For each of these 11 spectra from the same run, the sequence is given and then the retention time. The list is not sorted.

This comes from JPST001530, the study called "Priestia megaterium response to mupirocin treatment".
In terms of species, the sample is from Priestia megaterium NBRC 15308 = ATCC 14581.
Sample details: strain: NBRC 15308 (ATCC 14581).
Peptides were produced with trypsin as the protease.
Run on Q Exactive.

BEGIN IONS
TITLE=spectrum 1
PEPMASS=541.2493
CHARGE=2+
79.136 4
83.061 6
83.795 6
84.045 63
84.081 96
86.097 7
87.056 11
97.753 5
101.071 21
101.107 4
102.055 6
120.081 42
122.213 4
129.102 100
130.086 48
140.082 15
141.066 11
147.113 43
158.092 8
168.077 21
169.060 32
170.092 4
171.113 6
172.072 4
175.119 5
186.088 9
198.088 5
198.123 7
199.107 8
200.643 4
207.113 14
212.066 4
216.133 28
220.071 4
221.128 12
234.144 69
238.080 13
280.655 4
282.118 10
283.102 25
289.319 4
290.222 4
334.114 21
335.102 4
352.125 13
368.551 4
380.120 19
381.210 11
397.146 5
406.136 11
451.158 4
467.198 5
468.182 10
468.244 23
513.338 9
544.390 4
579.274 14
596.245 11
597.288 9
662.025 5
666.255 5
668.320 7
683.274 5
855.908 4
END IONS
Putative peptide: QGNNAESFSK, probability 0.99
Fragment ions: y1 at 147.11; y2 at 234.14; y3 at 381.21; y4 at 468.24; y5 at 597.29; y6 at 668.32; b2 at 186.09; y1-H2O at 129.10; y1-NH3 at 130.09; y2-H2O at 216.13; y5-H2O at 579.27; b2-H2O at 168.08; b2-NH3 at 169.06; b3-H2O at 282.12; b3-NH3 at 283.10; b4-NH3 at 397.15; b5-H2O at 467.20; b5-NH3 at 468.18; b6-H2O at 596.25; b7-H2O at 683.27; a1 at 101.07; a2 at 158.09; internal GN at 172.07; imm. E-H2O at 84.05; imm. K-NH3 at 84.08; imm. N at 87.06; imm. K at 101.11; imm. E at 102.06; imm. F at 120.08
Recorded at 14.9 min

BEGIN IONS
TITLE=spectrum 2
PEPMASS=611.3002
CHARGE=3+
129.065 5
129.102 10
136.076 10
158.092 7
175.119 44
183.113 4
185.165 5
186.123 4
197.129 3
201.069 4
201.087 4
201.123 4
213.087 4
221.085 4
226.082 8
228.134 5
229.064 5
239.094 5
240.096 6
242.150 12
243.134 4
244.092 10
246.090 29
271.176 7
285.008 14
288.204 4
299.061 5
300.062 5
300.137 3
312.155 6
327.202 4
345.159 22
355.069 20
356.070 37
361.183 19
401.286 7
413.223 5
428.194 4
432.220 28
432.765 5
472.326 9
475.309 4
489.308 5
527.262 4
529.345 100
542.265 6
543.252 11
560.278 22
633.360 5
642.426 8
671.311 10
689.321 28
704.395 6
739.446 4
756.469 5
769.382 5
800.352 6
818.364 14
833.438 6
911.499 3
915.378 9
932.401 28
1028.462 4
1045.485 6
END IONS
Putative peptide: MNVIETVINEEQAGER, probability 0.99
Fragment ions: y1 at 175.12; y3 at 361.18; y4 at 432.22; y5 at 560.28; y6 at 689.32; y7 at 818.36; y8 at 932.40; y9 at 1045.49; b2 at 246.09; b3 at 345.16; y1-NH3 at 158.09; y5-H2O at 542.27; y5-NH3 at 543.25; y7-H2O at 800.35; y8-NH3 at 915.38; y9-NH3 at 1028.46; b2-NH3 at 229.06; b6-NH3 at 671.31; internal AG at 129.07; internal TV-H2O at 183.11; internal TV at 201.12; internal NE-H2O at 226.08; internal IN at 228.13; internal IE at 243.13; internal NE at 244.09; internal NVI at 327.20
Recorded at 92.6 min

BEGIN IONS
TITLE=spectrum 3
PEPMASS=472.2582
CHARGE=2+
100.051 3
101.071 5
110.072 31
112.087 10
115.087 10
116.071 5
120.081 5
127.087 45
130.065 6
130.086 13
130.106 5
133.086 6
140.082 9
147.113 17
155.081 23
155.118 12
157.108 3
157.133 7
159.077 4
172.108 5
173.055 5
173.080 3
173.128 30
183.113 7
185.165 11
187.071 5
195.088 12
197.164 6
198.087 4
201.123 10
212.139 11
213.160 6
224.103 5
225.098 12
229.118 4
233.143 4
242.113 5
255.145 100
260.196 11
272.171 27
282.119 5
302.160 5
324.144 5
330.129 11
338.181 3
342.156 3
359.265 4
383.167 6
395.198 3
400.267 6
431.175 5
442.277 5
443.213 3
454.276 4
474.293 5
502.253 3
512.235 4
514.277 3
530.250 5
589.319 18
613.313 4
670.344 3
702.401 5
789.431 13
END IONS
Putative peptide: GPSIDDVIK, probability 0.99
Fragment ions: y1 at 147.11; y2 at 260.20; y3 at 359.27; y4 at 474.29; y5 at 589.32; y6 at 702.40; y7 at 789.43; b2 at 155.08; b3 at 242.11; y1-NH3 at 130.09; b3-H2O at 224.10; a2 at 127.09; internal DDV at 330.13; internal SIDD at 431.18; internal IDDV at 443.21
Recorded at 45.8 min

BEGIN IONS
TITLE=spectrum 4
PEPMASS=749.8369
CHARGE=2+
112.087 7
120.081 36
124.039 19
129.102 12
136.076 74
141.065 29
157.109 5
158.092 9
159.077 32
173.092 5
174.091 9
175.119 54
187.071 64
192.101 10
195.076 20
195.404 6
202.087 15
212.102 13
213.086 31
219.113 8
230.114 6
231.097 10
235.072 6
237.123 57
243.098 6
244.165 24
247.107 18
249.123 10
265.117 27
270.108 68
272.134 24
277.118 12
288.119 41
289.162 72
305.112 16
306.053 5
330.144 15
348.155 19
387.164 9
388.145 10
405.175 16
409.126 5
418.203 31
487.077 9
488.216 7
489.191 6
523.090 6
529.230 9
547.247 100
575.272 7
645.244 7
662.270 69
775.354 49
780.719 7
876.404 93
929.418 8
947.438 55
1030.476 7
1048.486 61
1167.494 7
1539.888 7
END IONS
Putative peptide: GETYTATLDEENR, probability 0.99
Fragment ions: y1 at 175.12; y2 at 289.16; y3 at 418.20; y4 at 547.25; y5 at 662.27; y6 at 775.35; y7 at 876.40; y8 at 947.44; y9 at 1048.49; b2 at 187.07; b3 at 288.12; y1-H2O at 157.11; y1-NH3 at 158.09; y2-NH3 at 272.13; y4-H2O at 529.23; y5-NH3 at 645.24; y8-H2O at 929.42; y9-H2O at 1030.48; b3-H2O at 270.11; a2 at 159.08; internal TA at 173.09; internal ET-H2O at 213.09; internal ET at 231.10; internal TY-CO at 237.12; internal TY-H2O at 247.11; internal TY at 265.12; imm. R-NH3 at 112.09; imm. Y at 136.08
Recorded at 32.1 min

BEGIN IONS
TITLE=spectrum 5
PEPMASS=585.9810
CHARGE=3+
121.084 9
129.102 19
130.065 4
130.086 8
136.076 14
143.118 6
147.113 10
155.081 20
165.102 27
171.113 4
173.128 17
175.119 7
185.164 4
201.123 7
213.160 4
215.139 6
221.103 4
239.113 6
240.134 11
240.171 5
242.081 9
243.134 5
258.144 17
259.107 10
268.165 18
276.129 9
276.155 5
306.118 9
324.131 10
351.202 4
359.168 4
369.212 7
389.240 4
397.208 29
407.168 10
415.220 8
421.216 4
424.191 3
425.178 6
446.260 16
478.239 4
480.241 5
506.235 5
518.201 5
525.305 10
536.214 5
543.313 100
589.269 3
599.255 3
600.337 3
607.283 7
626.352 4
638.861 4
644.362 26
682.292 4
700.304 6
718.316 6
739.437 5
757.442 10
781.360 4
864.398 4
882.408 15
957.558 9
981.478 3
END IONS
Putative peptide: FQGEHTVTVLTPGLEK, probability 0.99
Fragment ions: y1 at 147.11; y2 at 276.16; y3 at 389.24; y4 at 446.26; y5 at 543.31; y6 at 644.36; y7 at 757.44; y9 at 957.56; b2 at 276.13; b5 at 599.26; b6 at 700.30; y1-H2O at 129.10; y1-NH3 at 130.09; y2-H2O at 258.14; y5-H2O at 525.31; y6-H2O at 626.35; y7-H2O at 739.44; y12-H2O++ at 638.86; b2-NH3 at 259.11; b6-H2O at 682.29; b7-H2O at 781.36; b8-H2O at 882.41; b9-H2O at 981.48; internal GL-CO at 143.12; internal PG at 155.08; internal GL at 171.11; internal TV-CO at 173.13; internal VL-CO at 185.16; internal TV at 201.12; internal VL at 213.16; internal LT at 215.14; internal HT-H2O at 221.10; internal HT at 239.11; internal LE at 243.13; internal PGL at 268.17; internal GEH-H2O at 306.12; internal GEH at 324.13; internal LTPG at 369.21; internal PGLE at 397.21; internal GEHT at 425.18
Recorded at 48.7 min

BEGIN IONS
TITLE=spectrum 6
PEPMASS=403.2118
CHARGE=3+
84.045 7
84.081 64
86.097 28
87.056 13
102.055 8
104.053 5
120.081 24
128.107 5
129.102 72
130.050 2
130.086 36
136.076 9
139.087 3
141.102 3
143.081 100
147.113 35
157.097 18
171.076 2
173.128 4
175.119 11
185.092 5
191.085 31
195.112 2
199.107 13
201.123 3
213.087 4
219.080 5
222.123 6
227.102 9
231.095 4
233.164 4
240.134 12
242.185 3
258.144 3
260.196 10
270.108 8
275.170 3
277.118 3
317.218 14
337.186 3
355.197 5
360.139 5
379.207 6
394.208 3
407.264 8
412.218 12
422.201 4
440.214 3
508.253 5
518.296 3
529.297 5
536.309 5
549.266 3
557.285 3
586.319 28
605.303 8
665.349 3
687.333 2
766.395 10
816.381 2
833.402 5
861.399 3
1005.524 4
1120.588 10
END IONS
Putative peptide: SPEKTEEFLK, probability 0.99
Fragment ions: y1 at 147.11; y2 at 260.20; y3 at 407.26; y4 at 536.31; y5 at 665.35; y6 at 766.40; y9 at 1120.59; b2 at 185.09; y1-H2O at 129.10; y1-NH3 at 130.09; y2-H2O at 242.19; y4-H2O at 518.30; y8-H2O at 1005.52; a2 at 157.10; internal PEK-H2O at 337.19; internal PEK at 355.20; internal TEE at 360.14; imm. E-H2O at 84.05; imm. K-NH3 at 84.08; imm. L/I at 86.10; imm. E at 102.06; imm. F at 120.08
Recorded at 21.4 min

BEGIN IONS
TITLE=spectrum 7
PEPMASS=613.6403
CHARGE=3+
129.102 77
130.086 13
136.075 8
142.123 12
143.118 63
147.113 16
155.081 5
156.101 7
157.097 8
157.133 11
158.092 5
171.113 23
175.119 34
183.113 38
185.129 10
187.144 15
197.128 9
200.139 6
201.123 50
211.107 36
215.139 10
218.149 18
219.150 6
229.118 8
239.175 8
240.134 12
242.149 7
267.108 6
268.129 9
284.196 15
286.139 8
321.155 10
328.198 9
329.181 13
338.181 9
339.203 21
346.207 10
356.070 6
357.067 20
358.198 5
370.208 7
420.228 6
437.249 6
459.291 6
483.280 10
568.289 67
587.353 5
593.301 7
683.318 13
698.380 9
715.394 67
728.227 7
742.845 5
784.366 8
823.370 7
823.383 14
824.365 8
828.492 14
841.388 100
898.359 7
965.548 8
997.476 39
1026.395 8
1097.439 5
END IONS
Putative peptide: GIIACGDDEHLQQIQAK, probability 0.99
Fragment ions: y1 at 147.11; y2 at 218.15; y3 at 346.21; y4 at 459.29; y5 at 587.35; y7 at 828.49; y8 at 965.55; y8++ at 483.28; y13++ at 742.85; b2 at 171.11; b3 at 284.20; y1-H2O at 129.10; y1-NH3 at 130.09; y2-H2O at 200.14; y2-NH3 at 201.12; y3-H2O at 328.20; y3-NH3 at 329.18; y6-NH3 at 698.38; a2 at 143.12; internal LQQ at 370.21
Looks chimeric with: EVGVGTDMVYR, 2+, precursor 613.30. Ions: y1 at 175.12; b2 at 229.12; b3 at 286.14; y2 at 338.18; y3 at 437.25; y4 at 568.29; y5 at 683.32; y6 at 784.37; y7 at 841.39; y9 at 997.48
Recorded at 46.3 min

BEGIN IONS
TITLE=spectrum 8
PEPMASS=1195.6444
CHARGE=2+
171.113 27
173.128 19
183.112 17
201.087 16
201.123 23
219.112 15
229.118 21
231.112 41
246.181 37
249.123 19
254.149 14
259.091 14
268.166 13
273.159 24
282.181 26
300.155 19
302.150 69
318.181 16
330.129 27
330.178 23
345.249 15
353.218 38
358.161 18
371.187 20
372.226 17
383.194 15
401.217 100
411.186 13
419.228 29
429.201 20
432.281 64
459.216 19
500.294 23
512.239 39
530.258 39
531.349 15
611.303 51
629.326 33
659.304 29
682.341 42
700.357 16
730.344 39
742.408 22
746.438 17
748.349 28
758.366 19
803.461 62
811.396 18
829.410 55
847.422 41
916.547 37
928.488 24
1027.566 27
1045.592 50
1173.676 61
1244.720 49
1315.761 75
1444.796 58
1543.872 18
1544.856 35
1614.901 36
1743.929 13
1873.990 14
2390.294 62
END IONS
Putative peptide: VAFTVEEAVEAAKELGSQVSVVK, probability 0.99
Fragment ions: y2 at 246.18; y3 at 345.25; y4 at 432.28; y5 at 531.35; y7 at 746.44; y8 at 803.46; y9 at 916.55; y10 at 1045.59; y11 at 1173.68; y12 at 1244.72; y13 at 1315.76; y14 at 1444.80; y15 at 1543.87; y16 at 1614.90; y17 at 1743.93; b2 at 171.11; b3 at 318.18; b4 at 419.23; b8 at 847.42; y10-H2O at 1027.57; b4-H2O at 401.22; b6-H2O at 629.33; b7-H2O at 758.37; b8-H2O at 829.41; b9-H2O at 928.49; internal TV-CO at 173.13; internal TV-H2O at 183.11; internal EA at 201.09; internal TV at 201.12; internal AF at 219.11; internal VE at 229.12; internal FT-H2O at 231.11; internal FT at 249.12; internal EE at 259.09; internal EAV at 300.16; internal EEA at 330.13; internal VEE at 358.16
Recorded at 102.2 min

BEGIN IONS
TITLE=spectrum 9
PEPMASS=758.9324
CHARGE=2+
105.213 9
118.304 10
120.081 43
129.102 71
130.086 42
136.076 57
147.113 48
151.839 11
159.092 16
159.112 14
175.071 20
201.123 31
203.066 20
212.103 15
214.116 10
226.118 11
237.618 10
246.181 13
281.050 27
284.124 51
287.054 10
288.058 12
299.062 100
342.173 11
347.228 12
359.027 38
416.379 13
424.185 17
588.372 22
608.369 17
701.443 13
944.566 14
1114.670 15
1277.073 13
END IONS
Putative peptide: DSVTGIDKLLQTVK, probability 0.99
Fragment ions: y1 at 147.11; y2 at 246.18; y3 at 347.23; y5 at 588.37; y10 at 1114.67; y11++ at 608.37; b2 at 203.07; y1-H2O at 129.10; y1-NH3 at 130.09; b3-H2O at 284.12; a2 at 175.07
Recorded at 83.1 min

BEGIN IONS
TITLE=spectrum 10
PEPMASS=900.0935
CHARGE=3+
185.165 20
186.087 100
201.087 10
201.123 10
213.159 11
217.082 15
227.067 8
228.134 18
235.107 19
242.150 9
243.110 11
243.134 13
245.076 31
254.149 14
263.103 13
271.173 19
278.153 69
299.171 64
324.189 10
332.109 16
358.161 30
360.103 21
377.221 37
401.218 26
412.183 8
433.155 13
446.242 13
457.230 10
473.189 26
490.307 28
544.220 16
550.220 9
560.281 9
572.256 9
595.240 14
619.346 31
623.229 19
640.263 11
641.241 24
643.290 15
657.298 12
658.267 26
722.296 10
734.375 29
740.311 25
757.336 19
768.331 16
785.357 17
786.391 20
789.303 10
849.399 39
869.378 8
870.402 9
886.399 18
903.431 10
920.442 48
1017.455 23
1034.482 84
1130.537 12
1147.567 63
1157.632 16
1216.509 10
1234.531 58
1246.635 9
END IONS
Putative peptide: ANLFNNQTSEDFAVINADDELVMK, probability 0.99
Fragment ions: y2 at 278.15; y3 at 377.22; y4 at 490.31; y5 at 619.35; y6 at 734.38; y7 at 849.40; y8 at 920.44; y9 at 1034.48; y10 at 1147.57; y11 at 1246.64; b2 at 186.09; b3 at 299.17; b4 at 446.24; b5 at 560.28; b8 at 903.43; b11 at 1234.53; y9-NH3 at 1017.46; y10-NH3 at 1130.54; b6-NH3 at 657.30; b7-NH3 at 785.36; b8-NH3 at 886.40; a3 at 271.17; internal VI-CO at 185.17; internal VI at 213.16; internal SE at 217.08; internal ED-H2O at 227.07; internal NL at 228.13; internal DF-CO at 235.11; internal NQ at 243.11; internal EL at 243.13; internal ED at 245.08; internal DF at 263.10; internal SED at 332.11; internal DEL at 358.16; internal DDE at 360.10; internal TSED at 433.16; internal DELV at 457.23; internal DDEL at 473.19
Recorded at 99.5 min

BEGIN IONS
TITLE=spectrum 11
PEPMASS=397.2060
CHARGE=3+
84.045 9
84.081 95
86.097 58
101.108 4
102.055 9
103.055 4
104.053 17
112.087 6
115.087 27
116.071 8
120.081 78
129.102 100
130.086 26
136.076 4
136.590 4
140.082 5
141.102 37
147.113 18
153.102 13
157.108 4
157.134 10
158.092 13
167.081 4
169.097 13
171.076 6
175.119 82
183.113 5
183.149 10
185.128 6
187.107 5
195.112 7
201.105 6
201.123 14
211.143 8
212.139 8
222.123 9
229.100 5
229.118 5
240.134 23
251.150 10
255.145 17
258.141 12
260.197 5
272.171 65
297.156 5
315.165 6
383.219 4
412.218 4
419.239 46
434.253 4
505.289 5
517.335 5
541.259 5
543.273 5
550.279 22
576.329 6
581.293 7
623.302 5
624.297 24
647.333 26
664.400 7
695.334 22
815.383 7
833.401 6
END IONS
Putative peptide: VEKGEPMFPR, probability 0.99
Fragment ions: y1 at 175.12; y2 at 272.17; y2++ at 136.59; y3 at 419.24; y4 at 550.28; y5 at 647.33; y7 at 833.40; b2 at 229.12; b5 at 543.27; y1-H2O at 157.11; y1-NH3 at 158.09; y2-NH3 at 255.15; y7-H2O at 815.38; b6-NH3 at 623.30; a2 at 201.12; internal EKG-H2O at 297.16; internal EKG at 315.17; internal KGEP at 412.22; imm. E-H2O at 84.05; imm. K-NH3 at 84.08; imm. K at 101.11; imm. E at 102.06; imm. M at 104.05; imm. R-NH3 at 112.09; imm. F at 120.08
Recorded at 22.9 min